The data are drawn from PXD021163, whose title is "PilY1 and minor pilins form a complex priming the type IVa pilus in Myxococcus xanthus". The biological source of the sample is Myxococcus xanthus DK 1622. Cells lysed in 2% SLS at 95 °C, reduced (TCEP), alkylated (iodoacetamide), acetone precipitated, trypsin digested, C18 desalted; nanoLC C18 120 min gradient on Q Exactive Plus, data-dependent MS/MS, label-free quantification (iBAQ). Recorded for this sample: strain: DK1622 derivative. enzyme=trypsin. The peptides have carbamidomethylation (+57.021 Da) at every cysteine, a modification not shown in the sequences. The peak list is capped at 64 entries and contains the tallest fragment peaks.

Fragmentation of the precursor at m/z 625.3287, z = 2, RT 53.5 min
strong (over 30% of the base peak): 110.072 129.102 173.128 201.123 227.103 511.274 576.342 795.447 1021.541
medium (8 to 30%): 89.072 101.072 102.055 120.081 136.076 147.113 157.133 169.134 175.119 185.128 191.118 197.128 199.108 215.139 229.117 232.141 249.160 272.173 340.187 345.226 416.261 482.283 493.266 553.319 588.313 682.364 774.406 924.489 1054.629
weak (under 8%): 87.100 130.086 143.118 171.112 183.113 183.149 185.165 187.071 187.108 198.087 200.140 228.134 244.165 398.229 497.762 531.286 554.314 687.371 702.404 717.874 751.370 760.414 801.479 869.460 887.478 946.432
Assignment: DLPELEAHLGR, almost certain, 99%
Formula: C54H88N16O18 | Error: -2.7 ppm | Explained intensity: 49% | Bond coverage: 9 of 10 | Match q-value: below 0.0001 | Observed mass: 1248.643 Da
Explained peaks:
102.055,E immonium
110.072,H immonium
143.118,int(LG-CO)
171.112,int(LG)
175.119,y1
199.108,int(PE-CO)
201.123,a2
227.103,int(PE)
229.117,b2
232.141,y2
340.187,int(LPE)
345.226,y3
398.229,y7 2+
482.283,y4
511.274,y9 2+
553.319,y5
682.364,y6
795.447,y7
924.489,y8
1021.541,y9
Another precursor seems to contribute: KVTVAETGTVLSVGDGIAR/3 at m/z 625.02, with y4 416.261, y5 531.286, y6 588.313, y8 774.406, b9 887.478